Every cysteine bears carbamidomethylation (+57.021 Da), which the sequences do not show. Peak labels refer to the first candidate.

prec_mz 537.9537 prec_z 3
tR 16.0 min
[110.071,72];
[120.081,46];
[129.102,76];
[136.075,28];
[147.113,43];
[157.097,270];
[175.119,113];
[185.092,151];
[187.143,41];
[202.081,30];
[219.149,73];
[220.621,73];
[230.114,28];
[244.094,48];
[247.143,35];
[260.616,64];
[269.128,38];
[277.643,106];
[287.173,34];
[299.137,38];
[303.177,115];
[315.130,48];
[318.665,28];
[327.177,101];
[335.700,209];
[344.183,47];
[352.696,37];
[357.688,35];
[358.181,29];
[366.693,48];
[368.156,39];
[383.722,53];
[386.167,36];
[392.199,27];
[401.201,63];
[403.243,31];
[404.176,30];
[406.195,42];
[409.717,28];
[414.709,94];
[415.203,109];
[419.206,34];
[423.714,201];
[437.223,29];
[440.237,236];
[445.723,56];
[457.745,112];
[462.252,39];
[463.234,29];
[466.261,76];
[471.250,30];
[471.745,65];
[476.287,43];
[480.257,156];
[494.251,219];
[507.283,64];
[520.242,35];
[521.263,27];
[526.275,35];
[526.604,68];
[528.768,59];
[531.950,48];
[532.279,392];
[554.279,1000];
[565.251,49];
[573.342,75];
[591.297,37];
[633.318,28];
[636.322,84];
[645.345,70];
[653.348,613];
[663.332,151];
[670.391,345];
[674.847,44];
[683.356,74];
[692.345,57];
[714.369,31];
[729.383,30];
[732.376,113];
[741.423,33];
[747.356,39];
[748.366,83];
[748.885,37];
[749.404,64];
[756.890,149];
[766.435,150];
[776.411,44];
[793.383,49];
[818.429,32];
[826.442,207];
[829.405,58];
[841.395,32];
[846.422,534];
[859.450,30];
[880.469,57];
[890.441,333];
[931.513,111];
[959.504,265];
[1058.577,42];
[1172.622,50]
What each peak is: 175.119 is y1 +R, 303.177 is y2 +Q, 440.237 is y3 +H, 220.621 is y3++, 554.279 is y4 +N, 277.643 is y4++, 653.348 is y5 +V, 327.177 is y5++, 766.435 is y6 +L, 383.722 is y6++, 880.469 is y7 +N, 683.356 is y11++, 756.890 is y12++ +F, 247.143 is b2 +VF, 403.243 is b3 +R, 645.345 is b5 +QN, 732.376 is b6 +S, 366.693 is b6++, 846.422 is b7 +N, 423.714 is b7++, 959.504 is b8 +L, 480.257 is b8++, 1058.577 is b9 +V, 1172.622 is b10 +N, 269.128 is y4-NH3++, 636.322 is y5-NH3, 318.665 is y5-NH3++, 749.404 is y6-NH3, 674.847 is y11-NH3++, 714.369 is b6-H2O, 357.688 is b6-H2O++, 358.181 is b6-NH3++, 414.709 is b7-H2O++, 415.203 is b7-NH3++, 471.250 is b8-H2O++, 471.745 is b8-NH3++, 219.149 is a2, 818.429 is a7, 931.513 is a8, 531.950 is parent-H2O+++, 532.279 is parent-NH3+++, 202.081 is int(NS), 110.071 is imm. H, 120.081 is imm. F
Best candidate: VFRQNSNLVNHQR, 0.99
Chemical formula: C68H110N26O20
Share of listed intensity explained: 59%

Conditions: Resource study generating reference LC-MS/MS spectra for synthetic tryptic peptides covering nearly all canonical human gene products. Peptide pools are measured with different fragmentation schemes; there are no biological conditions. The data were collected using HCD fragmentation. Origin: chemical peptide synthesis.